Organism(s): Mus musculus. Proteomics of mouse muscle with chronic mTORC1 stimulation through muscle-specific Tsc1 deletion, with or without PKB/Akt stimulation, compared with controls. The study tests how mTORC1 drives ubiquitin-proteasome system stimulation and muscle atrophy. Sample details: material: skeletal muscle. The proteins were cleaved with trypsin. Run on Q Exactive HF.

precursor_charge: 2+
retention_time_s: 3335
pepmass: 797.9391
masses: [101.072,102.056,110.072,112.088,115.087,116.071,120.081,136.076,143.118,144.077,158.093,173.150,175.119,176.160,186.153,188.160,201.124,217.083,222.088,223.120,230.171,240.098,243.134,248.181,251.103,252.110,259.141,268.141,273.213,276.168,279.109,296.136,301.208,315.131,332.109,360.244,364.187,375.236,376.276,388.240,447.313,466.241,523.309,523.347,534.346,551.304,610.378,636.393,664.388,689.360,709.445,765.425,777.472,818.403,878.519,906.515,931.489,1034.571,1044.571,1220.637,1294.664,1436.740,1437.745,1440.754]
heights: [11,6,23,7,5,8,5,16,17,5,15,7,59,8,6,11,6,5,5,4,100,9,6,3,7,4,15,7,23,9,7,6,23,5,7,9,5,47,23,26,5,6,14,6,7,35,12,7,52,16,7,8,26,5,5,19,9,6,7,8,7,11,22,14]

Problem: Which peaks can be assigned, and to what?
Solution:
175.119 y1 +R
276.168 y2 +T
375.236 y3 +V
689.360 y6 +QAD
818.403 y7 +E
931.489 y8 +L
1044.571 y9 +L
1294.664 y11 +SY
301.208 b1 +(tmt)-A
388.240 b2 +S
551.304 b3 +Y
664.388 b4 +L
777.472 b5 +L
906.515 b6 +E
1034.571 b7 +Q
1220.637 b9 +AD
158.093 y1-NH3
259.141 y2-NH3
273.213 a1
360.244 a2
523.309 a3
636.393 a4
878.519 a6
201.124 int VT
243.134 int LE
251.103 int SY
315.131 int QAD
364.187 int SYL
101.072 imm(Q)
102.056 imm(E)
112.088 imm(R-NH3)
136.076 imm(Y)
230.171 tag ion

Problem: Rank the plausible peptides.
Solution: (tmt)-ASYLLEQADVTR - 99%

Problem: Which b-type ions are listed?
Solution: b1, b2, b3, b4, b5, b6, b7 and b9.